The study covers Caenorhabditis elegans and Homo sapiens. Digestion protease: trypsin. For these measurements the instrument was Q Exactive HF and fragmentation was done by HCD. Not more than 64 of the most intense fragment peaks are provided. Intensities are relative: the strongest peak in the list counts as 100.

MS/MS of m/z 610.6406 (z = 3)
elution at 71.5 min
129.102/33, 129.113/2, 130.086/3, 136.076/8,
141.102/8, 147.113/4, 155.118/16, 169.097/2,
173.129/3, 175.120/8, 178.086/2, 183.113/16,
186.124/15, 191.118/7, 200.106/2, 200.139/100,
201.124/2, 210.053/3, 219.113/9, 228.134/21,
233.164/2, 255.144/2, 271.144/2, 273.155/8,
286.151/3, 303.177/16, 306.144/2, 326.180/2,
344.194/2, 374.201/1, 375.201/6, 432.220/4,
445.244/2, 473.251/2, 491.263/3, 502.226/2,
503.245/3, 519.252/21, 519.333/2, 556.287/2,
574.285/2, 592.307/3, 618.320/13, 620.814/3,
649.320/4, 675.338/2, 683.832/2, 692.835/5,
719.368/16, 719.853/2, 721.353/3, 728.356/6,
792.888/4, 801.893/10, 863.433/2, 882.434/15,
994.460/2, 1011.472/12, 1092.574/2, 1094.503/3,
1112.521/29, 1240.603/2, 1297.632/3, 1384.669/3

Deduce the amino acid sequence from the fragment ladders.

The uncharged mass of the precursor at m/z 610.6406 (3+) is 1828.900 Da.

y series, reading in from the C-terminus, initial value water plus a proton (19.018):
y1 175.120: +156.102 = R
y2 303.177: +128.057 = Q
y3 432.220: +129.043 = E
y4 519.252: +87.032 = S
y5 618.320: +99.068 = V
y6 719.368: +101.048 = T
y7 882.434: +163.066 = Y
y8 1011.472: +129.038 = E
y9 1112.521: +101.049 = T
y11 1297.632: +185.111 = maybe G + K; order not shown
y12 1384.669: +87.037 = S
Subtracting the last y ion from MH+: 445.24 = a gap, left open

b series, N-terminal end first, starting from the mass of a proton (1.007):
b2 228.134: +227.127 = maybe A + R, or L/I + N, or Q + V; order not shown
b3 375.201: +147.067 = F

Joining the ladders at b 375.201 and y 1384.669: 71.04 = A

Putting the steps together: [227.127]FAS[185.111]TEYTVSEQR. This is not a full sequence.

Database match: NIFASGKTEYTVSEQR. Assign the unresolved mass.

227.127 = NI (calculated 227.127)
185.111 = GK (calculated 185.116)
Whole peptide: calculated 1828.896 Da, measured 1828.900.

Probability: 0.99
Fragment ions: 200.139 = a2, 1112.521 = y9, 228.134 = b2, 519.252 = y4, 303.177 = y2, 183.113 = int(TV-18), 719.368 = y6, 186.124 = int(GK), 882.434 = y7, 618.320 = y5, 1011.472 = y8, 801.893 = y14^2, 219.113 = int(FA), 273.155 = int(SGK), 136.076 = Imm-Y, 175.120 = y1, 191.118 = int(FA-28), 375.201 = b3, 728.356 = y13^2, 692.835 = y12^2, 649.320 = y11^2, 432.220 = y3, 792.888 = y14-18^2, 286.151 = y2-17, 1384.669 = y12, 1297.632 = y11, 620.814 = y10^2, 173.129 = int(TV-28), 683.832 = y12-18^2, 502.226 = y4-17, 201.124 = int(TV), 129.113 = Imm-R, 344.194 = int(ASGK), 255.144 = int(SGK-18), 306.144 = int(FAS), 374.201 = int(SGKT)